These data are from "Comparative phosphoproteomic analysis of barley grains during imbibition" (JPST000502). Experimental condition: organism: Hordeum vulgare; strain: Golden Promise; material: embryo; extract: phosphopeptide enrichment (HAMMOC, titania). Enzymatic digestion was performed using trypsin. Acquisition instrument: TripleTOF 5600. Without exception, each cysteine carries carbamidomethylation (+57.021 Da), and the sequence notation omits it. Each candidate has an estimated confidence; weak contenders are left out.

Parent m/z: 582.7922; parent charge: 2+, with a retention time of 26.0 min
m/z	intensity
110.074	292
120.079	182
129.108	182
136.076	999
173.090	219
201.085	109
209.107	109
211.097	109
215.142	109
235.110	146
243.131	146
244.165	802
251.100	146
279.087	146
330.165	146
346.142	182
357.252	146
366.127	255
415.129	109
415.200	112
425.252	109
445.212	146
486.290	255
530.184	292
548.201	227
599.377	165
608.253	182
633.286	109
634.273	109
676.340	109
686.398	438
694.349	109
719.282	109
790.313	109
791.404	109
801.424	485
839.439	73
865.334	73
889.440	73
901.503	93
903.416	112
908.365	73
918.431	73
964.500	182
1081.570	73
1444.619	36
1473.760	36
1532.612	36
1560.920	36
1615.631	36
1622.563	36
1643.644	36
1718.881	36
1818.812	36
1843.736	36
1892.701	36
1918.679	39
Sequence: EAYDSIEIPK
Estimated confidence: 0.99
Elemental formula: C52H81N11O19 | Calculated monoisotopic mass: 1163.5710 Da | Error: -1.0 ppm | Matched intensity: 54% | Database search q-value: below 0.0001 | Neutral mass: 1163.570 Da | Order not shown by the fragments: E1-A2, P9-K10
Peak annotations: 244.17 [y2] | 357.25 [y3] | 486.29 [y4] | 599.38 [y5] | 686.40 [y6] | 801.42 [y7] | 964.50 [y8] | 201.09 [b2] | 346.14 [b3-H2O] | 548.20 [b5-H2O] | 790.31 [b7-H2O] | 903.42 [b8-H2O] | 173.09 [a2] | 330.17 [internal SIE] | 366.13 [internal YDS] | 136.08 [imm Y]